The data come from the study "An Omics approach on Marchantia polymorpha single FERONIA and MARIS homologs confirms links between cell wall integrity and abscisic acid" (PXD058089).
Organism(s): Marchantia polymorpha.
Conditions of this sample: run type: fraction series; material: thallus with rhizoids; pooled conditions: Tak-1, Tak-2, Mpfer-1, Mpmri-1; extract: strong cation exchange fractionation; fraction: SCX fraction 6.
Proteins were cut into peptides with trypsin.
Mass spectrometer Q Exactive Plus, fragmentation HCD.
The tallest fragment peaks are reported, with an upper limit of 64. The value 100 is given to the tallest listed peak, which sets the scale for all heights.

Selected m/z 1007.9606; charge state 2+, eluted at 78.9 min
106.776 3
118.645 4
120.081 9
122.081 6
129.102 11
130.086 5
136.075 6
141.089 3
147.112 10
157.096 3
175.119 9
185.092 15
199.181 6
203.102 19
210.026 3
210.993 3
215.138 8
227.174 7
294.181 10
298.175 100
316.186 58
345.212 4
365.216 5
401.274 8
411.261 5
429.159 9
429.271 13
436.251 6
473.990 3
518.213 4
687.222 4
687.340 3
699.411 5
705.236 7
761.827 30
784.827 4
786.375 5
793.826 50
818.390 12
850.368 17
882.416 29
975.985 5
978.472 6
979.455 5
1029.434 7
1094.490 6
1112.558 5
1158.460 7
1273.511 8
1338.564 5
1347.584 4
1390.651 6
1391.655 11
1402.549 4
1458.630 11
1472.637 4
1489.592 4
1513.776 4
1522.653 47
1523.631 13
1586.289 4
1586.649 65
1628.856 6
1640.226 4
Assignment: TTILPSEDEM[Oxidation]PAM[Oxidation]MAAFK
Assignment confidence: 50%
Could also be: TTILPSEDEM[Oxidation]PAMM[Oxidation]AAFK, 50%
Source protein: Aminotransferase class I/classII large domain-containing protein (AXG93_4689s1670, A0A176WKI5) | Position in protein: 446-463 | Species: Marchantia polymorpha
Matched peaks for the leading candidate:
imm. F: 120.081
y1-H2O: 129.102
y1-NH3: 130.086
y1: 147.112
b2-H2O: 185.092
internal IL-CO: 199.181
b2: 203.102
internal TI: 215.138
internal IL: 227.174
y2: 294.181
b3-H2O: 298.175
b3: 316.186
y3: 365.216
a4: 401.274
b4-H2O: 411.261
internal PSED: 429.159
b4: 429.271
y4: 436.251
internal PSEDEM[Oxidation]: 705.236
y14-CH4SO++: 761.827
y14-H2O++: 784.827
y14++: 793.826
y15++: 850.368
y8: 882.416
y9: 1029.434
y10-CH4SO: 1094.490
y11: 1273.511
y12-CH4SO: 1338.564
y12: 1402.549
y13: 1489.592
y14-CH4SO: 1522.653
y14: 1586.649